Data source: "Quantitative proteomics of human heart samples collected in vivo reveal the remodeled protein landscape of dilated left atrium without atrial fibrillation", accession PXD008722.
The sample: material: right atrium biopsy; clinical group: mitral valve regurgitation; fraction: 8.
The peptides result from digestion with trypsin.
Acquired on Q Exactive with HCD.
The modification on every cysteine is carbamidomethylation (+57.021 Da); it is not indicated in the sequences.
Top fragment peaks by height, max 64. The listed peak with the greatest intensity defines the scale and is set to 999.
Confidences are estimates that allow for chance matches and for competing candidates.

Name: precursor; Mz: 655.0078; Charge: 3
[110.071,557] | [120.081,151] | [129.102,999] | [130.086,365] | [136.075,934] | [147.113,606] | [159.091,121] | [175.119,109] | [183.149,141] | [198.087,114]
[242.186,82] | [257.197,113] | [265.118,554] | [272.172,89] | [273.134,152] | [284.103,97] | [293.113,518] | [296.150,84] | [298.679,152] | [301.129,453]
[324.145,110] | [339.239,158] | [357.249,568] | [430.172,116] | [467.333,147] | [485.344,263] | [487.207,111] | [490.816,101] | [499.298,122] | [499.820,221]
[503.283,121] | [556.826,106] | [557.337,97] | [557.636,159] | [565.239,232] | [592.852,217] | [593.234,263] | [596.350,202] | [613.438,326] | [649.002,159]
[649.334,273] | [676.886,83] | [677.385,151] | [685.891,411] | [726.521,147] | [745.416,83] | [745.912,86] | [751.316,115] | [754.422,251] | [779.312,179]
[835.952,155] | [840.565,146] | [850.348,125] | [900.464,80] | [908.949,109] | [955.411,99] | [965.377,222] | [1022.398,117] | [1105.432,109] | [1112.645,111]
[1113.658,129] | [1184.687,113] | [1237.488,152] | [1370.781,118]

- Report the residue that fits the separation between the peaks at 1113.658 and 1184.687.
  It works out to 71.029, which fits alanine (A) (residue mass 71.037).

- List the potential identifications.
  YEYHWADGTNIKKPIK
Conf.: 0.99
Competing matches: -

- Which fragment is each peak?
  {"110.071": "H immonium", "129.102": "y1-H2O", "130.086": "y1-NH3", "136.075": "Y immonium", "147.113": "y1", "159.091": "W immonium", "242.186": "y2-H2O", "257.197": "int. KK", "265.118": "a2", "273.134": "int. YH-CO", "293.113": "b2", "296.150": "int. HW-CO", "301.129": "int. YH", "324.145": "int. HW", "339.239": "y3-H2O", "357.249": "y3", "430.172": "int. EYH", "467.333": "y4-H2O", "485.344": "y4", "487.207": "int. YHW", "490.816": "y9-H2O++", "499.820": "y9++", "503.283": "y13+++", "557.337": "y10++", "557.636": "y14+++", "565.239": "a4", "592.852": "y11++", "593.234": "b4", "613.438": "y5", "649.002": "parent-H2O+++", "649.334": "parent-NH3+++", "676.886": "y12-H2O++", "685.891": "y12++", "726.521": "y6", "745.416": "y13-H2O++", "745.912": "y13-NH3++", "751.316": "a5", "754.422": "y13++", "779.312": "b5", "835.952": "y14++", "840.565": "y7", "850.348": "b6", "908.949": "b15++", "965.377": "b7", "1022.398": "b8", "1105.432": "b9-H2O", "1113.658": "y10", "1184.687": "y11", "1237.488": "b10", "1370.781": "y12"}